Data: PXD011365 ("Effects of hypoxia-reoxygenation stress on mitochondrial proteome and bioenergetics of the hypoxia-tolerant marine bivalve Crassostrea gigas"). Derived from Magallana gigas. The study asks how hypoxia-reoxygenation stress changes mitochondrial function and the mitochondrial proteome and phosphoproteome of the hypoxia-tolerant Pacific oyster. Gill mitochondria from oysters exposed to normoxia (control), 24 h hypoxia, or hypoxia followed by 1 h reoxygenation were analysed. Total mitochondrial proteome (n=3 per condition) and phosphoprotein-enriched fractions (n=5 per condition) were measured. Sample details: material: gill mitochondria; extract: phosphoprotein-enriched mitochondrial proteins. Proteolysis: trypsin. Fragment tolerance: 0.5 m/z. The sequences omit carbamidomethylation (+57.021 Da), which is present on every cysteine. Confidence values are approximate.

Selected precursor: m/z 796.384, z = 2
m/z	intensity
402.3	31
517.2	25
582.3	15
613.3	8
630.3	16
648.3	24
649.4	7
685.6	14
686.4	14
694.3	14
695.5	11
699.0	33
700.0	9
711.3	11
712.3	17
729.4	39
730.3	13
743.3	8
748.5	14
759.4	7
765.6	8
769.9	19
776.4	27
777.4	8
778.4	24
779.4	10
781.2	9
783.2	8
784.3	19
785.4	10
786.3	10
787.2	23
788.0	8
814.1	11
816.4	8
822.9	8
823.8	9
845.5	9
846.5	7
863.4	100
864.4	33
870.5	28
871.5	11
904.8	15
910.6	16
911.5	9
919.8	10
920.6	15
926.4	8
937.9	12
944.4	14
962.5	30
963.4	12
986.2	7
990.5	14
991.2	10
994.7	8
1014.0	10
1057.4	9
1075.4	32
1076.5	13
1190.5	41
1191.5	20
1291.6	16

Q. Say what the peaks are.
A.
402.3 y(4)
648.3 y(6)
776.4 y(7)
863.4 y(8)
962.5 y(9)
1291.6 y(12)
630.3 b(6)
729.4 b(7)
816.4 b(8)
944.4 b(9)
759.4 y(7)-NH3
613.3 b(6)-NH3
711.3 b(7)-H2O
712.3 b(7)-NH3
926.4 b(9)-H2O
517.2 b(5) or y(5)
1075.4 y(10) or b(10)
1190.5 y(11) or b(11)
649.4 y(6) isotope
730.3 b(7) isotope
777.4 y(7) isotope
864.4 y(8) isotope
963.4 y(9) isotope

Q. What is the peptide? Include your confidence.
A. SNVTDLVSQMDPTGK - 99%

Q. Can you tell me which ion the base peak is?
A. At m/z 863.4 the ion is y(8), which denotes the last 8 residues (SQMDPTGK), charge 1+.

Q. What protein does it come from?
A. Dynamin-like GTPase OPA1, mitochondrial (CGI_10012557, K1QAA1), residues 478 to 492 (other genes whose proteins hold it: 2).